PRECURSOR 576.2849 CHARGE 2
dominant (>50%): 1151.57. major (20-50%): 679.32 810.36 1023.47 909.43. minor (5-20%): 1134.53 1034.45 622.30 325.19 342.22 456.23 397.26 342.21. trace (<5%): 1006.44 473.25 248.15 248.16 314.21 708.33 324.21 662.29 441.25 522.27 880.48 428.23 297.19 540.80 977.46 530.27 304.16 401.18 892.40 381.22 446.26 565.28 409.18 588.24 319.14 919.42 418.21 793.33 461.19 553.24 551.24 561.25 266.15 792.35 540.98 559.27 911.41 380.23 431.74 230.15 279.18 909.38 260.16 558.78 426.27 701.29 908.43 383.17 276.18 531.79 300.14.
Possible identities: {"KNVMGGFNER": "secure"}
Mods: none
Elemental formula: C48H78N16O15S
Explained peaks:
* 304.16 = y2
* 314.21 = a3
* 319.14 = int. GFN
* 324.21 = b3-H2O
* 325.19 = b3-NH3
* 342.22 = b3
* 401.18 = y3-NH3
* 418.21 = y3
* 456.23 = b4-NH3
* 473.25 = b4
* 530.27 = b5
* 565.28 = y4
* 622.30 = y5
* 662.29 = y6-NH3
* 679.32 = y6
* 792.35 = y7-H2O
* 793.33 = y7-NH3
* 810.36 = y7
* 892.40 = y8-NH3
* 909.43 = y8
* 977.46 = b9
* 1006.44 = y9-NH3
* 1023.47 = y9
* 1151.57 = p

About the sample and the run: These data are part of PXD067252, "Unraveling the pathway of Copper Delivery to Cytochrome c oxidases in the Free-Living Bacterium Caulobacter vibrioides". The sample is from Caulobacter vibrioides NA1000. Sample details: strain: NA1000; material: whole cells. enzyme=trypsin. Which instrument? timsTOF Pro.